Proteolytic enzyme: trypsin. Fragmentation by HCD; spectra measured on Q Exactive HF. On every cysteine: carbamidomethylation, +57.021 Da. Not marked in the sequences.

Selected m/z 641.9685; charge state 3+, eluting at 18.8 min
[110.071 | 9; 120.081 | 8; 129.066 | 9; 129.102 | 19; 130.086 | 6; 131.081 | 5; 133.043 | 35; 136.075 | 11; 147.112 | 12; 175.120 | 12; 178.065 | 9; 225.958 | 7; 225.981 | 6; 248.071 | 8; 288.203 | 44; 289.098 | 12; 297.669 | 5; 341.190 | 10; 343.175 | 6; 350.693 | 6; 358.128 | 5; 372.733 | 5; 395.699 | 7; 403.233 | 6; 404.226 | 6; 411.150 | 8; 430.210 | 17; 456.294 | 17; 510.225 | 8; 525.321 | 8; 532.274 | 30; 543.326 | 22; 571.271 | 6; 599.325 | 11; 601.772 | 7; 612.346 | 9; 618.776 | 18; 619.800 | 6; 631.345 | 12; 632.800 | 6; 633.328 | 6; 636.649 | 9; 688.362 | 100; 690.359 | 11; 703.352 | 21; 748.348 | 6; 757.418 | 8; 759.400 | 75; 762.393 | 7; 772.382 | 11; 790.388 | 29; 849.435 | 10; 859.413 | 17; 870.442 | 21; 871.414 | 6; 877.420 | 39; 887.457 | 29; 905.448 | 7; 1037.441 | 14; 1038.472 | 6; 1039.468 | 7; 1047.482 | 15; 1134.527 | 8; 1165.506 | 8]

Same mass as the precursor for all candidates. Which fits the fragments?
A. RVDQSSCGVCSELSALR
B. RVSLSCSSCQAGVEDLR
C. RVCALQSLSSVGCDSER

B: RVSLSCSSCQAGVEDLR. The matched b and y ions number 2 for A, 19 for B and 1 for C.

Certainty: high
Fragment annotation: 120.081 = b2-NH3^2+; 129.066 = internal AG; 133.043 = imm C(cam); 175.120 = y1; 248.071 = internal SC; 288.203 = y2; 289.098 = internal CQ; 343.175 = b6-H2O^2+; 395.699 = b7^2+; 403.233 = y3; 430.210 = b8-H2O^2+; 456.294 = b4; 510.225 = b9-H2O^2+; 525.321 = b5-H2O; 532.274 = y4; 543.326 = b5; 618.776 = b11^2+; 631.345 = y5; 688.362 = y6; 703.352 = b6; 759.400 = y7; 762.393 = a7; 772.382 = b7-H2O; 790.388 = b7; 859.413 = b8-H2O; 870.442 = y8-NH3; 877.420 = b8; 887.457 = y8; 1037.441 = b9; 1047.482 = y9; 1134.527 = y10; 1165.506 = b10